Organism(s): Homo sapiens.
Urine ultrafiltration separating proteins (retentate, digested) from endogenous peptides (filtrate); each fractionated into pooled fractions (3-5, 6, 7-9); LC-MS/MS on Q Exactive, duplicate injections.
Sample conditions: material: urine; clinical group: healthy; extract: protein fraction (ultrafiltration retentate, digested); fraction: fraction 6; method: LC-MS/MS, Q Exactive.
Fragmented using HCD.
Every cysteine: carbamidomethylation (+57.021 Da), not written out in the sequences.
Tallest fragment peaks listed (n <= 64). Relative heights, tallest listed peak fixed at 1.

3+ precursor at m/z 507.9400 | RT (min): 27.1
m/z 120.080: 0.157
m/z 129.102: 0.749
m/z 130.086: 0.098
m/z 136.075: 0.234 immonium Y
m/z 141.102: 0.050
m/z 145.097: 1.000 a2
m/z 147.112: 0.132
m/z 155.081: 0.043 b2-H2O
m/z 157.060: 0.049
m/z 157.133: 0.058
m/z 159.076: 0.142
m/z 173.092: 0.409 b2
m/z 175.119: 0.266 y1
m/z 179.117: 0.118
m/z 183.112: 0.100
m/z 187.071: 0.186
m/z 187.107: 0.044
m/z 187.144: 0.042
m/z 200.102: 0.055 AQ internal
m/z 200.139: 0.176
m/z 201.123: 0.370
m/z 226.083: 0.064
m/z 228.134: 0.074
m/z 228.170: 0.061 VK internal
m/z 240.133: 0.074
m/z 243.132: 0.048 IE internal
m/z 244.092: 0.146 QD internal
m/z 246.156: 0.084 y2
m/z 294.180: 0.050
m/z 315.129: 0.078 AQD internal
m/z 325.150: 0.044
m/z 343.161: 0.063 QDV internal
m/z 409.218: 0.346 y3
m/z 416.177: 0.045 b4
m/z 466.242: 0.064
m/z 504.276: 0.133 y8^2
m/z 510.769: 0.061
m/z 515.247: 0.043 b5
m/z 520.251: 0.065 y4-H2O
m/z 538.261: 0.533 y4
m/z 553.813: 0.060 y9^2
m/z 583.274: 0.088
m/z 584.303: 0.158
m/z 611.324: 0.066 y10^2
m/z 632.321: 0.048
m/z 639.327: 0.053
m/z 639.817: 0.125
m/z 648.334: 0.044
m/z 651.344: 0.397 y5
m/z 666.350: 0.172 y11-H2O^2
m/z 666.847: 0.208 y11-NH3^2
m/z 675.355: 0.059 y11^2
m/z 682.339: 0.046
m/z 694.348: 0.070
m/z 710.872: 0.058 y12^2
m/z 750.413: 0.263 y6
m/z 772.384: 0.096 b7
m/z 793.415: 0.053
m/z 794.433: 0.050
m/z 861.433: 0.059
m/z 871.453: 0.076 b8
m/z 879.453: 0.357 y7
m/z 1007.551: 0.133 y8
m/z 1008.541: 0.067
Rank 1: TAQDVKEVIEYAR
Match confidence: 90%
Elemental formula: C66H108N18O23
Theoretical neutral mass: 1520.7835 Da
Mass error: +9.6 ppm
Share of listed intensity explained: 60%
Backbone bonds with an ion: 12 of 12
Protein match: Beta-hexosaminidase subunit alpha (HEXA, P06865)
Residues: 235-247
Protein's organism: Homo sapiens
Order not shown by the fragments: none